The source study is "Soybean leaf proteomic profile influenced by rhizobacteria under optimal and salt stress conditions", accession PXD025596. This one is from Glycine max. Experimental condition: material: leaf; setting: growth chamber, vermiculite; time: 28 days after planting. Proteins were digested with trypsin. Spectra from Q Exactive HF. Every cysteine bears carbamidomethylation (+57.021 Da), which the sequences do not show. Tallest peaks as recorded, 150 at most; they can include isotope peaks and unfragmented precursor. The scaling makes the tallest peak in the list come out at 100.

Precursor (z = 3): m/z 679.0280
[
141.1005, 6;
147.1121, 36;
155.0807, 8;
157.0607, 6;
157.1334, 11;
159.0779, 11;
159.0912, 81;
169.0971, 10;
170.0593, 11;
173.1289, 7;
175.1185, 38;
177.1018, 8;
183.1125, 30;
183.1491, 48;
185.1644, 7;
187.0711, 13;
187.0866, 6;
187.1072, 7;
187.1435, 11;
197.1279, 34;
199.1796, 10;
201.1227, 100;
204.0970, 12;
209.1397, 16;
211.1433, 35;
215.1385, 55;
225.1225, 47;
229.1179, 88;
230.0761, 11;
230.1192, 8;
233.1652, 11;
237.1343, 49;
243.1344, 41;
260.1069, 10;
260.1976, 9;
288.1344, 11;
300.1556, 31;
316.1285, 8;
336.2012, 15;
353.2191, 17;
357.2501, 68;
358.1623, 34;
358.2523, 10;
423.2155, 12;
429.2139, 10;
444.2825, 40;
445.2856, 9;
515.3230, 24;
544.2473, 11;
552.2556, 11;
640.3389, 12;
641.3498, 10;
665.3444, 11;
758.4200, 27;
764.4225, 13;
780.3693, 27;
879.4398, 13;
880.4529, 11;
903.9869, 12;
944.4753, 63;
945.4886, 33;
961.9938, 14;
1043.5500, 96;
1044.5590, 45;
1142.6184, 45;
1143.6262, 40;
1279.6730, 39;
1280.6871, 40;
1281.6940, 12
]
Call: IDLEWVHVVGEGWASPLK
Match probability: 99%
Molecular formula: C96H143N23O26
Calculated mass: 2034.0575 Da
Precursor error: +2.3 ppm
Intensity explained: 76%
Cleavages seen: 11 of 17
Source protein: sulfate adenylyltransferase (LOC100805275, I1LWX5)
Protein positions: 112-129
Taxon: Glycine max
Order taken from the database: I1-D2, L3-V6, G10-E11, G12-W13
Identified fragments: [(147.1121, "y1"), (260.1976, "y2"), (357.2501, "y3"), (444.2825, "y4"), (515.3230, "y5"), (758.4200, "y7"), (944.4753, "y9"), (1043.5500, "y10"), (1142.6184, "y11"), (1279.6730, "y12"), (640.3389, "y12++"), (903.9869, "y16++"), (229.1179, "b2"), (879.4398, "b16-H2O++"), (201.1227, "a2"), (159.0779, "AS internal"), (183.1491, "PL-CO internal"), (187.0711, "GE internal"), (209.1397, "VH-CO internal"), (211.1433, "PL internal"), (215.1385, "LE-CO internal"), (225.1225, "LE-H2O internal"), (237.1343, "VH internal"), (243.1344, "LE internal"), (288.1344, "EW-CO internal"), (316.1285, "EW internal"), (336.2012, "VHV internal"), (358.1623, "DLE internal"), (423.2155, "WVH internal"), (429.2139, "LEW internal"), (552.2556, "EWVH internal"), (159.0912, "imm W"), (230.1192, "b2 isotope"), (358.2523, "y3 isotope"), (445.2856, "y4 isotope"), (1044.5590, "y10 isotope"), (1143.6262, "y11 isotope"), (1280.6871, "y12 isotope"), (1281.6940, "y12 2nd isotope")]